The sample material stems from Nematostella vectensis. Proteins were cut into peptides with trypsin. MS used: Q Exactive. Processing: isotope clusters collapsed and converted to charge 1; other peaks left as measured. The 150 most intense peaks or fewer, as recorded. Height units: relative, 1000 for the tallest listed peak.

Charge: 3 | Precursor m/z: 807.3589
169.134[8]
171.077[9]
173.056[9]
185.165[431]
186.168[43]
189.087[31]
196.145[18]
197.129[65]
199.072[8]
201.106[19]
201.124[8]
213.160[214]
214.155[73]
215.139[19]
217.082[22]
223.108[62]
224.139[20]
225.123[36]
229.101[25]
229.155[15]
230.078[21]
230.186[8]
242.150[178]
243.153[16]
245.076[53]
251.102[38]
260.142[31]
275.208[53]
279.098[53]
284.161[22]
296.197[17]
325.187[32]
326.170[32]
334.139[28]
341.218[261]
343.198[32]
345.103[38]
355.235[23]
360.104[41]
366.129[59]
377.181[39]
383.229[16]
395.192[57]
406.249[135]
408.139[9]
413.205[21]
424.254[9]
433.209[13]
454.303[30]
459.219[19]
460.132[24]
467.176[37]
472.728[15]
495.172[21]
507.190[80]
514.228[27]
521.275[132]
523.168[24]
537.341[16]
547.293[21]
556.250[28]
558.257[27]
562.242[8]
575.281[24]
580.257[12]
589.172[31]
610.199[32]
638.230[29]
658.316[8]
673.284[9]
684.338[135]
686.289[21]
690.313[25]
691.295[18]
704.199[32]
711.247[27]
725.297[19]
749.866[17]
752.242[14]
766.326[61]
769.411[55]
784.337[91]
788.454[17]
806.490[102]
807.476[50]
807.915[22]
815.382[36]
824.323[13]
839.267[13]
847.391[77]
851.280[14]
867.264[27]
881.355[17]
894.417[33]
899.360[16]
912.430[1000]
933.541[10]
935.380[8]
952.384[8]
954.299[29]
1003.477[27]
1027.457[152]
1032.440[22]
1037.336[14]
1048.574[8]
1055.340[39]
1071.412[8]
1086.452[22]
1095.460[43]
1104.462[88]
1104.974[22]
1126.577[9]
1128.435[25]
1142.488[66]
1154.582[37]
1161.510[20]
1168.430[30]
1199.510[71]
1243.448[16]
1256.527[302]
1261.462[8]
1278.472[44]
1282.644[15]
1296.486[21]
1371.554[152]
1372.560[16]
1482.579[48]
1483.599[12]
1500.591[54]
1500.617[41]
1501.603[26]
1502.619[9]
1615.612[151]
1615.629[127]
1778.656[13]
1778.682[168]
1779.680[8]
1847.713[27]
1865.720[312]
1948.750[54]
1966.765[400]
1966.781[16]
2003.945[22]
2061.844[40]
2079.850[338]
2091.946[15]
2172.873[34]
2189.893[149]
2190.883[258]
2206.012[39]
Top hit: VLQLTSYDEDGGDDPMYDMKK 99%
Modifications: none | Elemental formula: C103H158N24O39S2 | Theoretical neutral mass: 2419.0559 Da | Mass error: -0.4 ppm | Intensity explained: 76% | Bonds covered: 18 of 20 | Measured neutral mass: 2419.055 Da
Interpreted peaks: y2 = 275.208; y3 = 406.249; y4 = 521.275; y5 = 684.338; y6 = 815.382; y7 = 912.430; y8 = 1027.457; y8^2 = 514.228; y9 = 1142.488; y10 = 1199.510; y11 = 1256.527; y12 = 1371.554; y13 = 1500.591; y14 = 1615.629; y15 = 1778.682; y16 = 1865.720; y17 = 1966.765; y18 = 2079.850; y19^2 = 1104.462; b2 = 213.160; b3 = 341.218; b4 = 454.303; y7-H2O = 894.417; y13-H2O = 1482.579; y16-H2O = 1847.713; y17-H2O = 1948.750; y18-H2O = 2061.844; y19-H2O = 2189.893; y19-NH3 = 2190.883; y19-H2O^2 = 1095.460; b5-H2O = 537.341; a2 = 185.165; internal TS-H2O = 171.077; internal DG = 173.056; internal TS = 189.087; internal LT-H2O = 197.129; internal PM-CO = 201.106; internal LQ-CO = 214.155; internal LT = 215.139; internal DE-CO = 217.082; internal SY-CO = 223.108; internal PM = 229.101; internal DGG = 230.078; internal LQ = 242.150; internal DE = 245.076; internal SY = 251.102; internal MK = 260.142; internal YD = 279.098; internal QLT-H2O = 325.187; internal QLT = 343.198; internal DGGD = 345.103; internal LQL = 355.235; internal DED = 360.104; internal SYD = 366.129; internal YDE = 408.139; internal TSYD = 467.176; internal SYDE = 495.172; internal DPMY = 507.190; internal YDED = 523.168; internal PMYDM = 638.230; internal PMYDMK = 766.326; a2 iso1 = 186.168; internal LQ iso1 = 243.153; y19^2 iso1 = 1104.974; y12 iso1 = 1372.560; y13 iso1 = 1501.603; y13 iso2 = 1502.619; y15 iso1 = 1779.680